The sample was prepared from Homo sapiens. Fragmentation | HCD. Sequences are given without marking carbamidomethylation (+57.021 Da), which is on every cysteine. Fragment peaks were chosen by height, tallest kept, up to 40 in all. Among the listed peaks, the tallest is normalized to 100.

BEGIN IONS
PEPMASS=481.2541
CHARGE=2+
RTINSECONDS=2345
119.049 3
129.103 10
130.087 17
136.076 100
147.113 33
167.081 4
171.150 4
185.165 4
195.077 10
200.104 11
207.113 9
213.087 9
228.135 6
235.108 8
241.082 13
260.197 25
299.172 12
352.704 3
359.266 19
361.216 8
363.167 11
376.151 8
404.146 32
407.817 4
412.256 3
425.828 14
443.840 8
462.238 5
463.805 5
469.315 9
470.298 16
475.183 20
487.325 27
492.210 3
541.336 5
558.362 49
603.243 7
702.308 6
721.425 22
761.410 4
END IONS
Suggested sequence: [-17.0265]-QEYAQVIK 0.99
Elemental formula: C44H68N10O14; Theoretical neutral mass: 960.4916 Da; Error: +2.1 ppm; Precursor neutral mass: 960.494 Da; Order not fixed by the main ion series: Q1-E2
Assignments: y1-H2O (129.10), y1-NH3 (130.09), immonium Y (136.08), y1 (147.11), internal-AQ (200.10), internal-YA-CO (207.11), a2 (213.09), internal-QV (228.14), internal-YA (235.11), b2 (241.08), y2 (260.20), internal-AQV (299.17), y6-NH3^2 (352.70), y3 (359.27), y6^2 (361.22), internal-YAQ (363.17), a3 (376.15), b3 (404.15), internal-AQVI (412.26), internal-YAQV (462.24), y4-H2O (469.32), y4-NH3 (470.30), b4 (475.18), y4 (487.33), internal-EYAQ (492.21), y5-NH3 (541.34), y5 (558.36), b5 (603.24), b6 (702.31), y6 (721.43)